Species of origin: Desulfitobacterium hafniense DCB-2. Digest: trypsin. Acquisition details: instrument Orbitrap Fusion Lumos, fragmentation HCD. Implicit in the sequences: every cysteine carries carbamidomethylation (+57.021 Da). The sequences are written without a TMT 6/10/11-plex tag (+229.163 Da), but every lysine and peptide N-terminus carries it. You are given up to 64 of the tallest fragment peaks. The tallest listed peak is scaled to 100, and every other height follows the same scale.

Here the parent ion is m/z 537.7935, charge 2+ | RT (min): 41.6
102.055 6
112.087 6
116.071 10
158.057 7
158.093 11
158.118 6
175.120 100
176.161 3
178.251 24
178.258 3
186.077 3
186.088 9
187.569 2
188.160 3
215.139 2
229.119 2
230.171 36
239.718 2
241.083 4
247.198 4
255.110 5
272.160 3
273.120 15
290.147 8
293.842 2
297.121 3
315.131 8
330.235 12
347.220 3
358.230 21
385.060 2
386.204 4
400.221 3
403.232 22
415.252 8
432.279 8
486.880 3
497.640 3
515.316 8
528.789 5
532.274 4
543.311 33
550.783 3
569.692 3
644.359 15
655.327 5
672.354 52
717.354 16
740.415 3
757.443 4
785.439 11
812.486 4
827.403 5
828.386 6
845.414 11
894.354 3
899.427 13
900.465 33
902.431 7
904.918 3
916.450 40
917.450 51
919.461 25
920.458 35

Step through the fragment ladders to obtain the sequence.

The precursor at m/z 537.7935, charge 2+, has a neutral mass of 1073.572 Da.

The y-ion series, read from the C-terminus, with a start of 19.018 (water plus a proton):
y1 175.120: +156.102 = R
y2 290.147: +115.027 = D
y3 403.232: +113.085 = L/I
y4 532.274: +129.042 = E
y6 717.354: +185.080 = a gap (could be A + N, or G + Q, in either order)
Interval from the last y ion to the full peptide (MH+): 357.23 = Q with the terminal +229.16

The b series goes from the N-terminus, and its starting value is a proton (1.007):
b1 358.230: +357.223 = Q with the terminal +229.16
b2 415.252: +57.022 = G
b3 543.311: +128.059 = Q
b4 672.354: +129.043 = E
b5 785.439: +113.085 = L/I
b6 900.465: +115.026 = D
How far from the last b ion to MH+ minus water? 156.10 = R

Result: QGQEIDR, 1073.567 Da (calculated). The mass differences alone cannot distinguish L from I.

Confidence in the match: confident, 99%
Identified fragments: {"immonium E": 102.055, "immonium R-NH3": 112.087, "y(1)-NH3": 158.093, "y(1)": 175.120, "internal GQ": 186.088, "internal ID": 229.119, "whole tag": 230.171, "y(2)-NH3": 273.120, "y(2)": 290.147, "internal GQE-H2O": 297.121, "internal GQE": 315.131, "a(1)": 330.235, "b(1)": 358.230, "y(3)-NH3": 386.204, "y(3)": 403.232, "b(2)": 415.252, "a(3)": 515.316, "precursor-H2O^2": 528.789, "y(4)": 532.274, "b(3)": 543.311, "a(4)": 644.359, "b(4)-NH3": 655.327, "b(4)": 672.354, "y(6)": 717.354, "a(5)": 757.443, "b(5)": 785.439, "b(6)": 900.465}